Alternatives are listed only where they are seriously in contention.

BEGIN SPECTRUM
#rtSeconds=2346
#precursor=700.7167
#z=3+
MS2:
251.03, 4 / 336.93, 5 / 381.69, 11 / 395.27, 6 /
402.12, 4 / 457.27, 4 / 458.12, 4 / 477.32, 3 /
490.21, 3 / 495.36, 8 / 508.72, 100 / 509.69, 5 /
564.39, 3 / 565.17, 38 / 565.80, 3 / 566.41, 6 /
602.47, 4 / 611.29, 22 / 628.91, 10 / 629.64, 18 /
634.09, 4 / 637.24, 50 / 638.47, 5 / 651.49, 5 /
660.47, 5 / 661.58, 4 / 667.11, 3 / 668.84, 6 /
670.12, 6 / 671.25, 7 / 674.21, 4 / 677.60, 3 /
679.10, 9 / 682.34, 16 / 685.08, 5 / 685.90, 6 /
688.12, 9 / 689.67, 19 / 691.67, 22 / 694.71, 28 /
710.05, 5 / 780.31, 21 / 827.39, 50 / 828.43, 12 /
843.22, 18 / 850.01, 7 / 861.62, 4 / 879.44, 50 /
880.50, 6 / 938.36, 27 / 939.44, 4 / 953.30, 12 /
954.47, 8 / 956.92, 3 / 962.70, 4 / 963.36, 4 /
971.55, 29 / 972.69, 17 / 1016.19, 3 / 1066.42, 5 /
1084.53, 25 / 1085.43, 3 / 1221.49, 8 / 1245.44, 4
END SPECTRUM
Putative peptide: (tmtpro)-TTTTAVHIQP(ox)AQEQVR, probability 0.45
Precursor neutral mass: 2099.128 Da
Ion assignments: 402.12 (y3); 843.22 (y7); 971.55 (y8); 1084.53 (y9); 1221.49 (y10); 611.29 (y10²⁺); 780.31 (b5); 879.44 (b6); 508.72 (b7²⁺); 565.17 (b8²⁺); 629.64 (b9²⁺); 685.90 (b10²⁺); 850.01 (b13²⁺); 963.36 (b15²⁺); 694.71 (p-H2O³⁺); 880.50 (b6 13C); 972.69 (y8 13C); 1085.43 (y9 13C)

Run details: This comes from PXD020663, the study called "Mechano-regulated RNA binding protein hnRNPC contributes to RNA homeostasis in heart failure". Species: Homo sapiens. Peptides were produced with trypsin as the protease. Measured on Orbitrap Fusion Lumos (CID). Low-resolution MS/MS; allow 0.5 m/z on fragment masses.